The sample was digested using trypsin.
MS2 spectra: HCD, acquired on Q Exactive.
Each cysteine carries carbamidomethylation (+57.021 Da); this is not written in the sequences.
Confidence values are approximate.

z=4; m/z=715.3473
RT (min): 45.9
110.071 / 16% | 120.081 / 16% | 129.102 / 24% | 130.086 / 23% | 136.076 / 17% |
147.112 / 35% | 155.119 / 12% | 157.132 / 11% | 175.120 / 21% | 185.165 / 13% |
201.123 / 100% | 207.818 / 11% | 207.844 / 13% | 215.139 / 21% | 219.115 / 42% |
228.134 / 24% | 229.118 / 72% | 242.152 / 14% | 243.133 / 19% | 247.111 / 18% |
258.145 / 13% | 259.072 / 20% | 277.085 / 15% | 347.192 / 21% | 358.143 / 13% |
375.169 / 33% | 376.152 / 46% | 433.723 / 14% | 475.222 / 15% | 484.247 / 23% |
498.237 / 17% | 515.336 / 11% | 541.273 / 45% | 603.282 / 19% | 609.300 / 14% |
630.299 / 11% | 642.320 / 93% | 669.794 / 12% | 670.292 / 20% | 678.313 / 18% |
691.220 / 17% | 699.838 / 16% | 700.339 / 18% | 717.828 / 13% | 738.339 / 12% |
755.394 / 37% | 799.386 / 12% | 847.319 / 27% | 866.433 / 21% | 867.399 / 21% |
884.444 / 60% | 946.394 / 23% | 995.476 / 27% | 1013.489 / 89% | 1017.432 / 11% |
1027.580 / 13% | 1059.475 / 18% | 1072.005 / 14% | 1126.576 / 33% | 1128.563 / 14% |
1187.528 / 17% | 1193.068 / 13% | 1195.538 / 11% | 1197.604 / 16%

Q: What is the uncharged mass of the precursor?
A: 2857.360 Da, which is the difference m/z − 1.00728 multiplied by 4.

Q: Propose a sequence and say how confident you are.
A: VEM(ox)VQIVRPEDSMTTLEELTGHAEK
Estimated confidence: 90%

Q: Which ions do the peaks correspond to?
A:
201.123: a2
642.320: y6
1013.489: y9
229.118: b2
884.444: y8
376.152: b3
541.273: y5
219.115: int. M(ox)V-CO
755.394: y7
147.112: y1
375.169: int. M(ox)VQ
1126.576: y10
995.476: y9-H2O
228.134: int. VQ
129.102: y1-H2O
130.086: y1-NH3
484.247: y4
866.433: y8-H2O
215.139: int. TL
347.192: y3
259.072: int. EM(ox)-H2O
243.133: int. LE
603.282: b5
700.339: b12^2
247.111: int. M(ox)V
498.237: y9-H2O^2
110.071: imm. H
277.085: int. EM(ox)
475.222: b4
1072.005: y19^2
1128.563: y20^2
433.723: y8-H2O^2
242.152: int. QI
358.143: b3-H2O
258.145: y2-H2O

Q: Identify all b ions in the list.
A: b2, b3, b4, b5 and b12.